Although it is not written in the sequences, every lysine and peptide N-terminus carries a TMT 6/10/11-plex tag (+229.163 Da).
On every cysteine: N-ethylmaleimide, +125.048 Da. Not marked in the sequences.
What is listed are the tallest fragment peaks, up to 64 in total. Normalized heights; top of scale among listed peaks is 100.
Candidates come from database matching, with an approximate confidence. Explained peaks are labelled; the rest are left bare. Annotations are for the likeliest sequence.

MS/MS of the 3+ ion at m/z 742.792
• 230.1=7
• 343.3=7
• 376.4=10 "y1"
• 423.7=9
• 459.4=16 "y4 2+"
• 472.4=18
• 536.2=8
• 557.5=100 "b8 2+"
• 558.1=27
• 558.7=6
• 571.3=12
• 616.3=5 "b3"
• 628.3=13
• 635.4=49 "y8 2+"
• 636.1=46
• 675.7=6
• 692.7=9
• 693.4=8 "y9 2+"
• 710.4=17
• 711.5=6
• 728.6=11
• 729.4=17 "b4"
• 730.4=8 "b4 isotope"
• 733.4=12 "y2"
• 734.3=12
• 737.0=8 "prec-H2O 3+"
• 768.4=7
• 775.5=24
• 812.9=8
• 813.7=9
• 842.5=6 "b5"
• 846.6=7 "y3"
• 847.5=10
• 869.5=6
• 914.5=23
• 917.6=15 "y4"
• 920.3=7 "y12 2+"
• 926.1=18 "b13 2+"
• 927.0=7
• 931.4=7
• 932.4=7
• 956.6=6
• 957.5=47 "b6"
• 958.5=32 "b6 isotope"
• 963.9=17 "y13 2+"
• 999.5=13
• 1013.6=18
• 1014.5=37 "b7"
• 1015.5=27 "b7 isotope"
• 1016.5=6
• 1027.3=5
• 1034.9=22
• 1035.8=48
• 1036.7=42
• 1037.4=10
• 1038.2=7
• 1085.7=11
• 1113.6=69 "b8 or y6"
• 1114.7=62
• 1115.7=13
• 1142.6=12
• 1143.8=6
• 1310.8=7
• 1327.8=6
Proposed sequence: ASCLLDGVPVALKK
Assignment confidence: high
Modifications: only the fixed ones
Molecular formula: C93[13C]12H179N20[15N]3O26S
Cleavages seen: 12 of 13

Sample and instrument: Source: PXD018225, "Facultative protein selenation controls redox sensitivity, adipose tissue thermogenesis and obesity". Taxon: Mus musculus. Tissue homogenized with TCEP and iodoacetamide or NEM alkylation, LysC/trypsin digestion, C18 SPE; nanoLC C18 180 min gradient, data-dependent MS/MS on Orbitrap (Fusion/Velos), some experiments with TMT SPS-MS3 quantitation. Digestion was done with trypsin. MS/MS on LTQ Orbitrap Velos, fragmentation by CID. Expect fragment mass errors of up to 0.5 m/z.